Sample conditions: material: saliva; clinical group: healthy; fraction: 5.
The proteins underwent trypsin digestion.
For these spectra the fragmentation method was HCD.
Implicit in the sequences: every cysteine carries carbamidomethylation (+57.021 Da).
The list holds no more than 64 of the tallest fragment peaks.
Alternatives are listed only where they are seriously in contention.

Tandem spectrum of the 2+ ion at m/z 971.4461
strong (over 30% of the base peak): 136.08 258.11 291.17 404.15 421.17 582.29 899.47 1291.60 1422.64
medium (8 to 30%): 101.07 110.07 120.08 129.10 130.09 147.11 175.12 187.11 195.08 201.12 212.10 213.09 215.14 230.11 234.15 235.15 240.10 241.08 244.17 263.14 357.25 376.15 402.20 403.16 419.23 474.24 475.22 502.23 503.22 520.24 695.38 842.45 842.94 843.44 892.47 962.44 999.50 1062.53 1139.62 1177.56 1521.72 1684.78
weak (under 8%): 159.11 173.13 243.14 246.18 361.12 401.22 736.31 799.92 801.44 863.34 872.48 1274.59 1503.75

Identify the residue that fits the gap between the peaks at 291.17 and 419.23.
Between the peaks lies a gap of 128.06, matching glutamine (Q), for which the residue mass is 128.06.

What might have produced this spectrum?
QEYVMNDYGFIYQGSK
Match confidence: firm, 99%

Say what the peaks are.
[(147.11, "y1"), (234.15, "y2"), (291.17, "y3"), (419.23, "y4"), (582.29, "y5"), (695.38, "y6"), (842.45, "y7"), (899.47, "y8"), (1062.53, "y9"), (1177.56, "y10"), (1291.60, "y11"), (1422.64, "y12"), (1521.72, "y13"), (1684.78, "y14"), (258.11, "b2"), (421.17, "b3"), (520.24, "b4"), (129.10, "y1-H2O"), (130.09, "y1-NH3"), (401.22, "y4-H2O"), (402.20, "y4-NH3"), (240.10, "b2-H2O"), (241.08, "b2-NH3"), (403.16, "b3-H2O"), (404.15, "b3-NH3"), (502.23, "b4-H2O"), (503.22, "b4-NH3"), (863.34, "b7-NH3"), (101.07, "a1"), (230.11, "a2"), (962.44, "precursor-H2O++"), (235.15, "YV-CO internal"), (263.14, "YV internal"), (361.12, "MND internal"), (120.08, "imm. F"), (136.08, "imm. Y")]